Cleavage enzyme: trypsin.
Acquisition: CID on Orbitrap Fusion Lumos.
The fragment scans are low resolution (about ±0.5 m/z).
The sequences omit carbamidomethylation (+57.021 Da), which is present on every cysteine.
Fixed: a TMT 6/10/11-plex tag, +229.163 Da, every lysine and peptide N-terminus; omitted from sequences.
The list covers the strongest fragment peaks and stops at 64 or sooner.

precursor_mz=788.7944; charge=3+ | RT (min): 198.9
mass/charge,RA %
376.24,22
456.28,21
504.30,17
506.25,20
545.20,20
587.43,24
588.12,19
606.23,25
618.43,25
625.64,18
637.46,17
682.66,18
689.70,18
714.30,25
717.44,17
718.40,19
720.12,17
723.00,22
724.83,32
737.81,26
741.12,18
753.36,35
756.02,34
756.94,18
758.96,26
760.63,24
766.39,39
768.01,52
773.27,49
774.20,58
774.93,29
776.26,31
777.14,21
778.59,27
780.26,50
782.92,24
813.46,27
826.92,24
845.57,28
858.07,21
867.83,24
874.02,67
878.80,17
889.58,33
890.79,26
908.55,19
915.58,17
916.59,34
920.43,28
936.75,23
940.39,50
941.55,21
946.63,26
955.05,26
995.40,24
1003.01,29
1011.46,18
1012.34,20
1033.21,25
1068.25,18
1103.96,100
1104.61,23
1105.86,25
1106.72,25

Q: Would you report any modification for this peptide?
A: No.

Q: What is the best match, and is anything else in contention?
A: LLMTEVAWTKDELK
Chance of being right: 0.95

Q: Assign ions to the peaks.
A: 376.24 -> y_1 | 618.43 -> y_3 | 689.70 -> y_7++ | 724.83 -> y_8++ | 774.20 -> y_9++ | 889.58 -> y_11++ | 955.05 -> y_12++ | 456.28 -> b_2 | 916.59 -> b_6 | 874.02 -> b_11++ | 995.40 -> b_13++ | 587.43 -> b_3 or b_8++ | 782.92 -> prec-H2O+++

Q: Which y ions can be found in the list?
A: y1, y3, y7, y8, y9, y11 and y12.

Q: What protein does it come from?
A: Insulin-degrading enzyme (Ide, P35559), residues 688 to 701.

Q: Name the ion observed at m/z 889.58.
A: The signal at m/z 889.58 is annotated y_11++: the last 11 residues (TEVAWTKDELK), charge 2+.

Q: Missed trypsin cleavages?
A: 1 (after K10).